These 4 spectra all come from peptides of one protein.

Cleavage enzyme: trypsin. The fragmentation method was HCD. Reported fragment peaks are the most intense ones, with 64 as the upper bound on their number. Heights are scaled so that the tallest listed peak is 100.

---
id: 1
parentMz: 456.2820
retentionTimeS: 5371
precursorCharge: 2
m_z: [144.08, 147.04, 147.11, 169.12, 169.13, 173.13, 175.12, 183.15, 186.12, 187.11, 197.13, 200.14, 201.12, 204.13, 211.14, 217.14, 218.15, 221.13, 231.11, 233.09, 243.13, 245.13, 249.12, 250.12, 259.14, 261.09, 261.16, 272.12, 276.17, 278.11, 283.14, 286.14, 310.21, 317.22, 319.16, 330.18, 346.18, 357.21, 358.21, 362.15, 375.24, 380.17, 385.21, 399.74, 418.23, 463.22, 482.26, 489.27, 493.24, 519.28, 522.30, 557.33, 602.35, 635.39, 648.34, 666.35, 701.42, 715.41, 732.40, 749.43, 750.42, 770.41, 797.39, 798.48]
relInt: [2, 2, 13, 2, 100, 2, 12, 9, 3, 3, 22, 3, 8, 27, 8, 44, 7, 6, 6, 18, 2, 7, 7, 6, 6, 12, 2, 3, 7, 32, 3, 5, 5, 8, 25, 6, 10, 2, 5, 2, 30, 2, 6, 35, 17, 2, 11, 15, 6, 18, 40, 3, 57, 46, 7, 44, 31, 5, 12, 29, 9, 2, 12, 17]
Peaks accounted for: 147.11 y1 +K | 218.15 y2 +A | 317.22 y3 +V | 489.27 y5 +GD | 602.35 y6 +L | 701.42 y7 +V | 399.74 y8 2+ +P | 211.14 b2 +IP | 310.21 b3 +V | 200.14 y2-H2O | 201.12 y2-NH3 | 183.15 a2 | 272.12 GDV internal | 286.14 LGD internal | 385.21 VLGD internal | 482.26 PVLGD internal
ID: IPVLGDVAK, confident
Probably co-isolated: YNLFVTR, charge 2, m/z 456.75; its peaks: 175.12 y1 | 276.17 y2 | 278.11 b2 | 375.24 y3 | 522.30 y4 | 635.39 y5 | 749.43 y6

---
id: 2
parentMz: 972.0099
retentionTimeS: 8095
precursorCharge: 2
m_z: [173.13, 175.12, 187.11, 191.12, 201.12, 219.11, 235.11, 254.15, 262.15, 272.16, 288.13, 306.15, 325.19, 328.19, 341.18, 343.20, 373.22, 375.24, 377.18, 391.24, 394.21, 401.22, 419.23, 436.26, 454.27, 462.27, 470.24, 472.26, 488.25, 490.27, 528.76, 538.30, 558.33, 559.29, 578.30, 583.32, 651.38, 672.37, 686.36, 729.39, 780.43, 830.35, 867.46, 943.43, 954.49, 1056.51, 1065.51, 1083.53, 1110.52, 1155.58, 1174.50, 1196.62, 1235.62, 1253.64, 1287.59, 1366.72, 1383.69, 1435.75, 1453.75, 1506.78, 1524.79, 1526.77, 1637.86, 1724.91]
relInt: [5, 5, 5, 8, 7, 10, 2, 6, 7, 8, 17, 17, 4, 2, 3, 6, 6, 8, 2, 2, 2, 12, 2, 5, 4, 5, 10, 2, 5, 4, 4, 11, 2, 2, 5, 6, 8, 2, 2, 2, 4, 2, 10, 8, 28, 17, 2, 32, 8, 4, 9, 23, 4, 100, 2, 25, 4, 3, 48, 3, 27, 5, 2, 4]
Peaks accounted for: 175.12 y1 +R | 262.15 y2 +S | 375.24 y3 +L | 538.30 y4 +Y | 651.38 y5 +L | 780.43 y6 +E | 867.46 y7 +S | 954.49 y8 +S | 1083.53 y9 +E | 1196.62 y10 +L | 1253.64 y11 +G | 1366.72 y12 +L | 1453.75 y13 +S | 1524.79 y14 +A | 1637.86 y15 +L | 1724.91 y16 +S | 219.11 b2 +AF | 306.15 b3 +S | 419.23 b4 +L | 490.27 b5 +A | 1065.51 y9-H2O | 1235.62 y11-H2O | 1435.75 y13-H2O | 1506.78 y14-H2O | 288.13 b3-H2O | 401.22 b4-H2O | 472.26 b5-H2O | 559.29 b6-H2O | 672.37 b7-H2O | 729.39 b8-H2O | 191.12 a2 | 391.24 a4 | 462.27 a5 | 173.13 SL-CO internal | 201.12 SL internal | 235.11 FS internal | 254.15 SLA-H2O internal | 272.16 SLA internal
ID: AFSLASLGLESSELYLSR, confident

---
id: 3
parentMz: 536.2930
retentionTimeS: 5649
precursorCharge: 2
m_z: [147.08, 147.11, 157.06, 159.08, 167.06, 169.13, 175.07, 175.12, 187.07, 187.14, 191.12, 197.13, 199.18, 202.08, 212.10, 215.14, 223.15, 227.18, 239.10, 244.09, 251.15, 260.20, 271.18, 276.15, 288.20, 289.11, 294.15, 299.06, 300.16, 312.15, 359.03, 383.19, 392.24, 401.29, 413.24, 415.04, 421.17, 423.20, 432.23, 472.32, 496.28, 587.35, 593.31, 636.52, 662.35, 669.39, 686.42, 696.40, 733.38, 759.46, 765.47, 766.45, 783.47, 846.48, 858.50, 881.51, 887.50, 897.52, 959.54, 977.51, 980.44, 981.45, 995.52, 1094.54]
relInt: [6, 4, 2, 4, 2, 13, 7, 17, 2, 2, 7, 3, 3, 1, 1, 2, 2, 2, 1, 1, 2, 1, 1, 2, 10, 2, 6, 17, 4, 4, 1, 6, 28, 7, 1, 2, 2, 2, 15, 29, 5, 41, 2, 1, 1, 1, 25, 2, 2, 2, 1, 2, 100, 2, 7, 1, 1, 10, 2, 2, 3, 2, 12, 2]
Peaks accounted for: 175.12 y1 +R | 288.20 y2 +I | 401.29 y3 +L | 472.32 y4 +A | 587.35 y5 +D | 686.42 y6 +V | 783.47 y7 +P | 392.24 y7 2+ | 897.52 y8 +N | 175.07 b2 +SS | 289.11 b3 +N | 271.18 y2-NH3 | 669.39 y6-NH3 | 157.06 b2-H2O | 147.08 a2 | 159.08 DA-CO internal | 169.13 PV-CO internal | 187.07 DA internal | 197.13 PV internal | 199.18 LI-CO internal | 202.08 SN internal | 212.10 NP internal | 227.18 LI internal | 300.16 DAL internal | 312.15 PVD internal | 383.19 PVDA internal | 413.24 DALI internal | 496.28 PVDAL internal
ID: SSNPVDALIR, confident

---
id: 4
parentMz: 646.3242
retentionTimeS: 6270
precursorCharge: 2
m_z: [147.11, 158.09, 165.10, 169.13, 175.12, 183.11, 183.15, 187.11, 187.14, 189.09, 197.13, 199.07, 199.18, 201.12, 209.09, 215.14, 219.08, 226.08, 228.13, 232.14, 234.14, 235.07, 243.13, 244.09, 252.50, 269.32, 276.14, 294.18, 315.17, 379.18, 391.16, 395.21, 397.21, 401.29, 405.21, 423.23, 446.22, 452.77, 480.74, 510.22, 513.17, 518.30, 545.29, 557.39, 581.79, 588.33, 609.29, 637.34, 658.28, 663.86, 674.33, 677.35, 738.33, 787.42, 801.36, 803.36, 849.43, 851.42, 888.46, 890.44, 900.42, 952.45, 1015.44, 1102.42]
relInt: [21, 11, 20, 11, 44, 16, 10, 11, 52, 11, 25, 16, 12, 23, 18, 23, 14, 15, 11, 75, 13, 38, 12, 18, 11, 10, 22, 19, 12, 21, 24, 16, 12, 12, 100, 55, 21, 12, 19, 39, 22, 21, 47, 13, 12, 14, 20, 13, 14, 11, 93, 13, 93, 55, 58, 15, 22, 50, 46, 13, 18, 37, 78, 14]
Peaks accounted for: 175.12 y1 +R | 379.18 y3 +GM[Oxidation] | 510.22 y4 +M | 609.29 y5 +V | 738.33 y6 +E | 851.42 y7 +L | 952.45 y8 +T | 158.09 y1-NH3 | 446.22 y4-CH4SO | 545.29 y5-CH4SO | 674.33 y6-CH4SO | 787.42 y7-CH4SO | 888.46 y8-CH4SO | 209.09 b2-H2O | 423.23 b4-H2O
ID: EPLTLEVMGM[Oxidation]R, fairly confident / EPLTLEVM[Oxidation]GMR, doubtful
The doubt is over which residue is modified.
Probably co-isolated: FQDVGSFDYGR, charge 2, m/z 645.79; its peaks: 232.14 y2 | 276.14 b2 | 391.16 b3 | 395.21 y3 | 801.36 y7 | 900.42 y8

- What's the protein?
  RIP metalloprotease RseP (B9G79_00735, A0A1Z3N3Y7, Bdellovibrio bacteriovorus).

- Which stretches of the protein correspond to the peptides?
  IPVLGDVAK (134-142), EPLTLEVMGMR (278-288), AFSLASLGLESSELYLSR (309-326), SSNPVDALIR (424-433).

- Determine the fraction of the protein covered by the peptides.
  Covered: 48 of 557 residues = 9%.